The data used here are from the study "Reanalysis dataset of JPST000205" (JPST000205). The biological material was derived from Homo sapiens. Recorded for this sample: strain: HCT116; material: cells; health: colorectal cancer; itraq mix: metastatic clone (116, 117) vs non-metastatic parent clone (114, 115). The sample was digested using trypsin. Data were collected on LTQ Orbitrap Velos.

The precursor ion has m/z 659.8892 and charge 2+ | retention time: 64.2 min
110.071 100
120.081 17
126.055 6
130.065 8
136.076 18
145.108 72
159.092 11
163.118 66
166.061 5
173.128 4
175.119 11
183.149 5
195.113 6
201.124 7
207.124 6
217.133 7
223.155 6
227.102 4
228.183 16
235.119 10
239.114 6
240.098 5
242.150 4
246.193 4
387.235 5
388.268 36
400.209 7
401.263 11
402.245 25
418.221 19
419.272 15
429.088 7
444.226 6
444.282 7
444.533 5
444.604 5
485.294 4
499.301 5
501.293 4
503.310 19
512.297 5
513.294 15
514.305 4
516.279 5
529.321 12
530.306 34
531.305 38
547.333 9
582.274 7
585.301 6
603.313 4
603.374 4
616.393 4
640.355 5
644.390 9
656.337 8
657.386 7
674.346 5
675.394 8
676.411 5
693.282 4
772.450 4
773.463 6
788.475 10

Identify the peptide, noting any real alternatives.
[iTRAQ4plex]-WSLLQQQK[iTRAQ4plex]
Match probability: 99%

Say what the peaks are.
- whole tag, 145.108
- W immonium, 159.092
- b(2)-H2O, 400.209
- y(2)-H2O, 401.263
- y(2)-NH3, 402.245
- b(2), 418.221
- y(2), 419.272
- a(3), 503.310
- b(3)-H2O, 513.294
- y(3)-H2O, 529.321
- y(3)-NH3, 530.306
- b(3), 531.305
- y(3), 547.333
- a(4), 616.393
- b(4), 644.390
- y(4)-H2O, 657.386
- y(4), 675.394
- b(5), 772.450
- y(5), 788.475

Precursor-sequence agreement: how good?
The m/z should be 659.8897 in theory, so the error is -0.8 ppm.

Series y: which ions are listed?
y2, y3, y4 and y5.